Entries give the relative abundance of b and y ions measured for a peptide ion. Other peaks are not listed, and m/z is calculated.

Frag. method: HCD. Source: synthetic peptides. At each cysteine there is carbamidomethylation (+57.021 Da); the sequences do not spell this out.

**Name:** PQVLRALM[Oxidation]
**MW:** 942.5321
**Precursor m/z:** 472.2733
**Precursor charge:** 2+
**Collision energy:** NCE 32
idx,m/z (Th),Abundance,assignment
1,166.053,220,y1
2,226.119,720,b2
3,279.137,80,y2
4,297.690,40,b5++
5,325.187,130,b3
6,333.208,60,b6++
7,350.174,30,y3
8,389.750,50,b7++
9,438.271,20,b4
10,506.276,100,y4
11,594.372,40,b5
12,619.360,450,y5
13,665.409,100,b6
14,718.428,1000,y6
15,778.493,90,b7
16,846.487,660,y7

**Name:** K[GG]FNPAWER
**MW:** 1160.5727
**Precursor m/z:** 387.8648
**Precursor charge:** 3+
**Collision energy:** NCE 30
idx,m/z (Th),Abundance,assignment
1,175.119,300,y1
2,245.624,10,y3++
3,304.162,140,y2
4,329.669,160,y5++
5,390.214,230,b2
6,490.241,1000,y3
7,504.257,800,b3
8,561.278,280,y4
9,601.309,40,b4
10,658.331,350,y5
11,672.346,10,b5
12,772.374,20,y6

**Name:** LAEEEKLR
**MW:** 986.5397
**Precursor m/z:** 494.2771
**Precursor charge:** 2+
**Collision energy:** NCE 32
idx,m/z (Th),Abundance,assignment
1,175.119,150,y1
2,185.128,470,b2
3,288.203,90,y2
4,314.171,70,b3
5,337.695,50,y5++
6,402.217,330,y6++
7,416.298,170,y3
8,437.735,910,y7++
9,443.214,30,b4
10,545.341,300,y4
11,572.256,10,b5
12,674.383,520,y5
13,700.351,10,b6
14,803.426,1000,y6
15,813.435,20,b7
16,874.463,580,y7

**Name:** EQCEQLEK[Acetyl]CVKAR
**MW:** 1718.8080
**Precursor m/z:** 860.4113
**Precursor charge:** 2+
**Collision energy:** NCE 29
idx,m/z (Th),Abundance,assignment
1,175.119,360,y1
2,246.156,470,y2
3,258.108,340,b2
4,374.251,520,y3
5,418.139,480,b3
6,473.319,210,y4
7,633.350,530,y5
8,731.861,830,y11++
9,788.324,80,b6
10,803.456,690,y6
11,932.498,1000,y7
12,1045.582,780,y8
13,1173.641,510,y9
14,1302.683,260,y10
15,1462.714,360,y11

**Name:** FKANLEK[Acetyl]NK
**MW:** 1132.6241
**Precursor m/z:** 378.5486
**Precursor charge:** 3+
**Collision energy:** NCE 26
idx,m/z (Th),Abundance,assignment
1,147.113,120,y1
2,216.134,20,y3++
3,261.156,340,y2
4,276.171,130,b2
5,287.671,10,b5++
6,337.198,60,y5++
7,347.208,60,b3
8,431.261,1000,y3
9,461.251,330,b4
10,493.785,250,y8++
11,560.304,490,y4
12,574.335,160,b5
13,673.388,60,y5
14,703.377,40,b6
15,787.431,20,y6
16,858.468,30,y7

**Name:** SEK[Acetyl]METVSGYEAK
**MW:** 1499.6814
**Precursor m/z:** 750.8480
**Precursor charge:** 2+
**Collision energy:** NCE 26
idx,m/z (Th),Abundance,assignment
1,147.113,40,y1
2,217.082,80,b2
3,218.150,70,y2
4,347.193,50,y3
5,387.187,870,b3
6,518.228,90,b4
7,567.277,90,y5
8,642.811,720,y11++
9,647.271,60,b5
10,654.309,440,y6
11,753.378,210,y7
12,854.425,500,y8
13,983.468,810,y9
14,1114.509,1000,y10
15,1284.614,160,y11